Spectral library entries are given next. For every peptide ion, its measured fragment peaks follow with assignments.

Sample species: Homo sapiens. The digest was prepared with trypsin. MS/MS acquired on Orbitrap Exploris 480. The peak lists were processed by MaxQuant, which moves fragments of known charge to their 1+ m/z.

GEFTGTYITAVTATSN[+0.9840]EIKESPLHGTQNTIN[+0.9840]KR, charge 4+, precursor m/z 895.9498
2441.227  100 <y22>
1790.795  93
1772.787  86
2712.382  85 <y25>
303.214  60 <y2>
2540.295  50 <y23>
2611.332  48 <y24>
2340.181  45 <y21>
2269.142  44 <y20>
120.081  41 <F immonium>
2168.098  28 <y19>
2825.461  26 <y26>
187.071  17 <b2>
2081.069  16 <y18>
175.119  12 <y1>
1032.542  12 <y9>
2522.264  10 <y23-18>
159.076  10 <a2>
1723.904  9 <y15>
334.140  9 <b3>
1754.766  9
304.130  8 <int(GTY-18)>
249.123  8 <int(FT)>
136.076  8 <Y immonium>
2988.526  7 <y27>
1836.987  6 <y16>
1967.026  6
173.092  6 <int(TA)>
738.309  6 <b7-18>
418.241  6 <y3>
435.188  6 <b4>
249.160  6 <int(YI-28)>
221.128  6 <int(FT-28)>
2695.366  6 <y25-17>
1379.738  5 <y12>
1212.104  5 <y22-18^2>
2693.358  5
2323.167  5 <y21-17>
141.066  5
816.518  5
1169.603  5 <y10>
272.160  5 <int(TAV)>
879.422  4
277.154  4 <int(YI)>
3146.591  4 <y29>
575.246  4 <b6-18>
2251.130  4 <y20-18>
983.526  4 <y17^2>
2423.207  4 <y22-18>
2411.164  4
1133.505  4
423.187  4 <int(TGTY)>
975.513  4 <y8>
268.165  3
3128.577  3 <y29-18>
492.213  3 <b5>
405.176  3
775.755  3
1744.796  3 <b17>
789.409  3 <y14-18^2>
1466.766  3 <y13>
808.413  3
378.202  3 <int(TYI)>
2939.994  3
2140.023  3
1076.537  3
536.271  3
589.296  3
260.124  3 <int(TGT)>
1966.950  3
698.327  3
389.182  3
407.193  3 <a4>
417.176  3 <b4-18>
518.260  3
322.139  3 <int(GTY)>
360.191  2 <int(TYI-18)>
237.123  2 <int(TY-28)>
851.392  2 <b8-18>
690.367  2 <y12^2>
145.097  2 <int(TA-28)>
243.097  2
265.118  2 <int(TY)>
231.113  2 <int(FT-18)>
110.071  2 <H immonium>
960.441  2
1226.514  2
176.106  2
611.293  2
171.113  2 <int(AV)>
756.318  2 <b7>
841.424  2
129.102  2
1522.763  2
720.296  2
143.118  2 <int(AV-28)>
688.366  2
1050.882  2
577.265  2
734.392  2
Estimated probability: 0.98